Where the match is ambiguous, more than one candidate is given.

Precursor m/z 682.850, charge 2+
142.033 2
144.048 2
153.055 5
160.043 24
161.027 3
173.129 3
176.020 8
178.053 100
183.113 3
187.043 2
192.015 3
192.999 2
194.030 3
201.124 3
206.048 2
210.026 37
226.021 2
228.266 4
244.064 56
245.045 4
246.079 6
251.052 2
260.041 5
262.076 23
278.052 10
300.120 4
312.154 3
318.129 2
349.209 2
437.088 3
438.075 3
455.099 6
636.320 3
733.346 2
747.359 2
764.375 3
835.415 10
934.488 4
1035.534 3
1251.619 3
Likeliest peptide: ISETVAQTADTTK
Est. probability: 0.90
Other contenders: none found
Modifications: none | Share of listed intensity explained: 11% | Cleavages seen: 8 of 12 | Protein: Uncharacterized protein LOC112454584 isoform X1 (LOC112454584, A0A6J1PS65) | Neutral mass: 1363.685 Da | Stretches of unproven order: T8-D10, T11-K13
Matched peaks: {"349.209": "y3", "636.320": "y6", "764.375": "y7", "835.415": "y8", "934.488": "y9", "1035.534": "y10", "1251.619": "y12", "201.124": "b2", "747.359": "y7-NH3", "183.113": "b2-H2O", "312.154": "b3-H2O", "173.129": "a2"}

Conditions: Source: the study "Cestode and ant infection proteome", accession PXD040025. The sample under study is from Temnothorax nylanderi. The digesting enzyme was trypsin. Instrument = Q Exactive HF; fragmentation = HCD.